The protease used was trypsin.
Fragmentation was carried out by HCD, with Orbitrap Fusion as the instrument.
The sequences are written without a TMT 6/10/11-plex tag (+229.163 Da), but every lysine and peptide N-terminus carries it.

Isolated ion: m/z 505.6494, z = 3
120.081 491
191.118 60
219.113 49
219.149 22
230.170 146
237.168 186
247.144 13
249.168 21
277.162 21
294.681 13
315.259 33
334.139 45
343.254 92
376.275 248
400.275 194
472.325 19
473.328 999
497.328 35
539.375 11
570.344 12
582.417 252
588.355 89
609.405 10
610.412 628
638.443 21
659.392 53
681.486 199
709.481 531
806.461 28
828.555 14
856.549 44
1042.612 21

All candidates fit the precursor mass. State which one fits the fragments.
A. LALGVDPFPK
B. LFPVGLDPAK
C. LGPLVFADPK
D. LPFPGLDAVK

C, that is, LGPLVFADPK. Matched ions (b and y): 5 for A, 4 for B, 14 for C and 2 for D.

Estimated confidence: 0.99
Assigned peaks: [(376.28, "y1+"), (473.33, "y2+"), (237.17, "y2++"), (588.36, "y3+"), (294.68, "y3++"), (659.39, "y4+"), (806.46, "y5+"), (343.25, "b1+"), (400.28, "b2+"), (497.33, "b3+"), (610.41, "b4+"), (709.48, "b5+"), (856.55, "b6+"), (1042.61, "b8+"), (570.34, "y3-H2O+"), (315.26, "a1+"), (582.42, "a4+"), (681.49, "a5+"), (828.56, "a6+"), (191.12, "internal FA-CO"), (219.11, "internal FA"), (219.15, "internal VF-CO"), (247.14, "internal VF"), (334.14, "internal FAD"), (120.08, "immonium F"), (230.17, "whole tag")]